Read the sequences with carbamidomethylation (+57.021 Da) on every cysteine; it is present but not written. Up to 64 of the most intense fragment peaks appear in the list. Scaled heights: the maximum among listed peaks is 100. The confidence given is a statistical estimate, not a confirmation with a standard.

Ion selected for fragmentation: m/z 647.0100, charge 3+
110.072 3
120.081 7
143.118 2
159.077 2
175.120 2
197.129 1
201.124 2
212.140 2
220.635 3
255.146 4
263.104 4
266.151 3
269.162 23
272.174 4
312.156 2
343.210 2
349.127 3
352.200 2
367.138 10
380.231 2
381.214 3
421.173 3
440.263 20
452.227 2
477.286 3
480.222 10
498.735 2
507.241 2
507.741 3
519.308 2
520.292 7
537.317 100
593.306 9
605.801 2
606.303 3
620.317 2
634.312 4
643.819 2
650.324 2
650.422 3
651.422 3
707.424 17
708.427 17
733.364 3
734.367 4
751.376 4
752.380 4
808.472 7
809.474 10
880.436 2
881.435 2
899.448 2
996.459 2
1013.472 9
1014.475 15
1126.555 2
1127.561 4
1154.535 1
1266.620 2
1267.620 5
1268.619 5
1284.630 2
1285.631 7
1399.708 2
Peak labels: 175.120 [y1 +R] | 272.174 [y2 +P] | 343.210 [y3 +A] | 440.263 [y4 +P] | 220.635 [y4(2+)] | 537.317 [y5 +P] | 269.162 [y5(2+)] | 707.424 [y7 +GI] | 808.472 [y8 +T] | 255.146 [y2-17] | 520.292 [y5-17] | 159.077 [internal TG] | 263.104 [internal FD] | 266.151 [internal PPA] | 120.081 [imm. F]
Best match: DN[Deamidated]NLLGKFDLTGIPPAPR [45%]; or DNN[Deamidated]LLGKFDLTGIPPAPR [40%]
Protein: Heat shock-related 70 kDa protein 2 (HSPA2, P54652)
Organism: Homo sapiens
Precursor neutral mass: 1938.008 Da

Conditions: Biological source: Homo sapiens. Protein digestion was performed with trypsin. Spectra were acquired by HCD fragmentation.